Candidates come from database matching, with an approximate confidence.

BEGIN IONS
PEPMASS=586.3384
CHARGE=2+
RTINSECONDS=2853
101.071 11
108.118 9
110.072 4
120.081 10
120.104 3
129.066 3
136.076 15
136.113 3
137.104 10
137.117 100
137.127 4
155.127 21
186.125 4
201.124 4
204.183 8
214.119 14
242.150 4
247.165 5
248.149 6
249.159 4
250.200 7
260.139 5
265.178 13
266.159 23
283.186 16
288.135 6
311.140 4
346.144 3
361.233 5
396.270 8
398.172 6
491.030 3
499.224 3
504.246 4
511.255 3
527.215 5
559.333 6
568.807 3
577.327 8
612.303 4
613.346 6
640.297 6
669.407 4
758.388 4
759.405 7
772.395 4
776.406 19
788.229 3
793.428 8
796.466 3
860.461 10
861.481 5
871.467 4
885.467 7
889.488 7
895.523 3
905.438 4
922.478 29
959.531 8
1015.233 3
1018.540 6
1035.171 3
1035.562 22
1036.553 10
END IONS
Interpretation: K[+8.0142]LESFYIQK[+8.0142]
Chance of being right: 99%
Mass error: +0.2 ppm
Share of listed intensity explained: 65%
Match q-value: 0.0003
Measured neutral mass: 1170.662 Da
Residues whose order the peaks leave open: S4-F5
Assignments:
y1-18: 137.12
y7: 922.48
y2-17: 266.16
y8: 1035.56
y1: 155.13
b6: 776.41
y2: 283.19
imm. Y: 136.08
y2-18: 265.18
imm. Q: 101.07
imm. F: 120.08
y6: 793.43
y3: 396.27
p-18^2+: 577.33
b7: 889.49
b2: 250.20
SFY internal: 398.17
y4: 559.33
b5: 613.35
y8-17: 1018.54
ESFY internal: 527.22
b3-18: 361.23
IQ internal: 242.15
b6-18: 758.39
FY internal: 311.14
SFYI internal: 511.26

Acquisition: Material from Homo sapiens was analysed. Sample details: strain: SNU-1; material: cells; health: stomach cancer; fraction: fraction 7. The digesting enzyme was trypsin. Instrument: Q Exactive; fragmentation: HCD.